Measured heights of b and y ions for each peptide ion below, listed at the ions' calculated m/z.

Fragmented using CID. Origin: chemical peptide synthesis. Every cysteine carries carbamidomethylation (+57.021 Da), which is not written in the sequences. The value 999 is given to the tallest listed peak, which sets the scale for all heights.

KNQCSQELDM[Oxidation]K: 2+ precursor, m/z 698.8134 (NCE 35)
243.145 18 b2
294.148 410 y2
326.155 130 y5^2+
390.184 426 y6^2+
409.175 93 y3
438.187 10 b7^2+
522.259 116 y4
531.234 47 b4
552.243 9 b9^2+
577.744 26 y9^2+
618.266 75 b5
625.761 94 b10^2+
634.766 356 y10^2+
746.325 27 b6
779.360 25 y6
866.392 132 y7
875.368 161 b7
988.452 119 b8
1026.423 94 y8
1103.479 999 b9
1154.482 155 y9
1250.514 109 b10
1268.525 231 y10

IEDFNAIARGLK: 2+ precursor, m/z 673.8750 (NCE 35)
243.134 69 b2
260.197 13 y2
317.218 57 y3
329.224 4 y6^2+
358.161 150 b3
364.742 16 y7^2+
421.764 49 y8^2+
473.319 131 y4
495.298 532 y9^2+
505.229 25 b4
515.769 25 b9^2+
544.280 577 b10^2+
544.357 577 y5
552.812 999 y10^2+
600.822 75 b11^2+
617.333 451 y11^2+
619.272 58 b5
657.441 326 y6
690.309 77 b6
728.478 325 y7
803.393 32 b7
842.521 351 y8
874.430 22 b8
989.589 202 y9
1030.532 118 b9
1087.553 194 b10
1104.616 286 y10
1200.637 305 b11
1233.659 27 y11

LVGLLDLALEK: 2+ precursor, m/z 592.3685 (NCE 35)
213.160 144 b2
270.181 112 b3
276.155 19 y2
287.184 1 y5^2+
344.697 1 y6^2+
383.265 125 b4
389.239 65 y3
401.239 5 y7^2+
457.781 20 y8^2+
460.277 73 y4
486.292 1 y9^2+
496.349 116 b5
535.826 63 y10^2+
573.361 63 y5
611.376 31 b6
688.388 294 y6
724.460 43 b7
795.497 52 b8
801.472 543 y7
908.582 30 b9
914.556 46 y8
971.577 999 y9
1037.624 32 b10
1070.646 23 y10

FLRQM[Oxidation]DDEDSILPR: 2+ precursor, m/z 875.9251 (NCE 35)
261.160 2 b2
272.172 41 y2
385.256 42 y3
415.224 7 y7^2+
417.261 42 b3
498.340 31 y4
526.229 5 b8^2+
530.251 9 y9^2+
545.319 45 b4
583.743 20 b9^2+
585.372 999 y5
627.259 20 b10^2+
692.355 29 b5
700.399 112 y6
740.343 20 b12^2+
745.849 63 y12^2+
788.869 20 b13^2+
802.391 49 y13^2+
807.382 305 b6
829.441 484 y7
922.409 263 b7
944.468 484 y8
1051.451 72 b8
1059.495 59 y9
1166.478 534 b9
1206.531 14 y10
1253.510 27 b10
1334.589 33 y11
1366.594 31 b11
1479.678 109 b12
1490.690 3 y12
1576.731 27 b13
1603.774 4 y13

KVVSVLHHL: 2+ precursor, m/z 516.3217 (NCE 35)
228.171 73 b2
260.156 16 y4^2+
269.161 271 y2
327.239 67 b3
353.206 12 y6^2+
382.245 11 b7^2+
406.220 180 y3
414.271 49 b4
450.774 999 b8^2+
452.274 206 y8^2+
519.304 9 y4
618.372 58 y5
626.424 98 b6
705.404 352 y6
763.482 352 b7
804.473 565 y7
900.541 17 b8
903.541 286 y8

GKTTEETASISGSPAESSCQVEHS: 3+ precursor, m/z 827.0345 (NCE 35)
236.114 2 y4^2+
243.109 14 y2
259.134 6 b5^2+
287.171 12 b3
300.143 28 y5^2+
323.656 16 b6^2+
372.151 45 y3
374.180 17 b7^2+
380.158 22 y6^2+
388.219 14 b4
453.214 39 b9^2+
467.190 45 y8^2+
471.220 70 y4
509.756 29 b10^2+
517.262 79 b5
531.711 33 y9^2+
553.272 54 b11^2+
567.230 18 y10^2+
581.783 60 b12^2+
599.278 114 y5
615.756 999 y11^2+
625.299 362 b13^2+
646.304 92 b6
659.272 127 y12^2+
673.825 86 b14^2+
687.783 92 y13^2+
709.344 158 b15^2+
731.299 409 y14^2+
747.352 196 b7
759.309 278 y6
787.841 186 y15^2+
818.389 561 b8
831.357 2 y16^2+
846.341 176 y7
860.897 40 b18^2+
866.876 21 y17^2+
905.421 86 b9
917.400 91 y18^2+
933.373 295 y8
940.913 76 b19^2+
981.921 76 y19^2+
1004.942 43 b20^2+
1018.505 312 b10
1046.442 45 y20^2+
1054.476 51 b21^2+
1062.416 193 y9
1096.966 15 y21^2+
1105.537 101 b11
1118.997 134 b22^2+
1133.453 64 y10
1147.490 21 y22^2+
1162.559 50 b12
1187.527 18 b23^2+
1230.505 392 y11
1249.591 383 b13
1317.538 35 y12
1346.643 2 b14
1374.559 40 y13
1417.681 30 b15
1461.591 69 y14
1546.723 16 b16
1661.707 2 y16

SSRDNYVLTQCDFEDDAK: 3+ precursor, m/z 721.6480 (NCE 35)
218.150 43 y2
289.127 14 y5^2+
331.172 25 b3
333.177 74 y3
362.156 19 b6^2+
362.661 12 y6^2+
411.691 72 b7^2+
420.175 9 y7^2+
446.199 35 b4
448.204 191 y4
468.233 242 b8^2+
500.190 219 y8^2+
518.757 380 b9^2+
560.242 88 b5
564.219 328 y9^2+
577.246 198 y5
582.786 418 b10^2+
614.743 603 y10^2+
662.801 600 b11^2+
671.285 618 y11^2+
723.306 43 b6
724.315 36 y6
793.849 172 b13^2+
802.351 65 y13^2+
822.374 766 b7
839.342 552 y7
858.370 306 b14^2+
859.372 111 y14^2+
915.884 206 b15^2+
916.886 88 y15^2+
935.458 699 b8
994.936 30 y16^2+
999.372 999 y8
1008.916 398 b17^2+
1036.506 180 b9
1038.452 37 y17^2+
1127.431 320 y9
1164.564 112 b10
1228.479 272 y10
1324.595 54 b11
1341.563 123 y11
1439.622 2 b12

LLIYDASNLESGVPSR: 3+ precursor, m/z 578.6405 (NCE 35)
175.119 8 y1
180.106 9 y3^2+
227.175 179 b2
229.640 15 y4^2+
258.150 5 y5^2+
262.151 26 y2
301.666 49 y6^2+
340.259 100 b3
359.204 675 y3
366.188 31 y7^2+
458.272 118 y4
479.751 22 y9^2+
503.323 115 b4
515.294 253 y5
523.267 56 y10^2+
558.786 122 y11^2+
602.326 340 y6
616.299 79 y12^2+
618.350 72 b5
689.387 181 b6
697.831 336 y13^2+
731.368 149 y7
754.373 999 y14^2+
776.419 51 b7
810.915 43 y15^2+
844.452 31 y8
890.462 99 b8
958.495 5 y9
1003.546 83 b9
1045.527 1 y10
1116.564 2 y11
1132.589 70 b10
1219.620 12 b11
1276.642 133 b12